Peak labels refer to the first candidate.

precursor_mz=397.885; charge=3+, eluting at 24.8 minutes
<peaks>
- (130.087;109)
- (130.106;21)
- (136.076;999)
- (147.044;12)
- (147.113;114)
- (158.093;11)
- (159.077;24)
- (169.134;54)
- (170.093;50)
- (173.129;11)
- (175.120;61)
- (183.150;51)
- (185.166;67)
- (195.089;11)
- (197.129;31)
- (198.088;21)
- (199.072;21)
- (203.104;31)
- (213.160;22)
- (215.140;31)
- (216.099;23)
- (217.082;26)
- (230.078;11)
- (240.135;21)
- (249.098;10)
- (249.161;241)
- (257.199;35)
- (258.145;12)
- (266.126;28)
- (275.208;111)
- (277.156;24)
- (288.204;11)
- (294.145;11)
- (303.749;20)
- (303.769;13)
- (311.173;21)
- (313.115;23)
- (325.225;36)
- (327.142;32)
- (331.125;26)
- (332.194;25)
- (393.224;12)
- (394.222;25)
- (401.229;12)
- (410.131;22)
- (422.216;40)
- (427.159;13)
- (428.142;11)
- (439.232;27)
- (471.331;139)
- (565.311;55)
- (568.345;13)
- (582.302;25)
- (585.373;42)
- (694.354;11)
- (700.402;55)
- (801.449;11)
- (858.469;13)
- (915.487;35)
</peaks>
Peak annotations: 130.087 (y1-NH3+), 136.076 (imm. Y), 147.113 (y1+), 159.077 (internal GT), 169.134 (internal PV-CO), 197.129 (internal PV), 198.088 (internal GGT-H2O), 199.072 (internal TD-H2O), 216.099 (internal GGT), 217.082 (internal TD), 230.078 (internal DN), 249.161 (a2+), 257.199 (y2-H2O+), 275.208 (y2+), 277.156 (b2+), 311.173 (internal NPV), 313.115 (internal TDN-H2O), 325.225 (internal PVK), 331.125 (internal TDN), 401.229 (y7++), 471.331 (y4+), 568.345 (y5-NH3+), 585.373 (y5+), 700.402 (y6+), 801.449 (y7+), 858.469 (y8+), 915.487 (y9+)
Candidates:
1. YLGGTDNPVKK, probability 0.98
Matched intensity: 74%; Backbone bonds with an ion: 8 of 10; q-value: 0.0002; From protein: Carboxylic ester hydrolase (LOC100050685, A0A9L0SFT5); Location: 389-399; Taxon: Equus caballus; Residues the ladder does not order: Y1-L2, P8-V9

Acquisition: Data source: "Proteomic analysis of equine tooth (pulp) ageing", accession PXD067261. Organism(s): Equus caballus. Sample conditions: material: dental pulp of cheek tooth; extract: guanidine hydrochloride extract. Proteins were subjected to digestion with trypsin. Instrument = Q Exactive HF.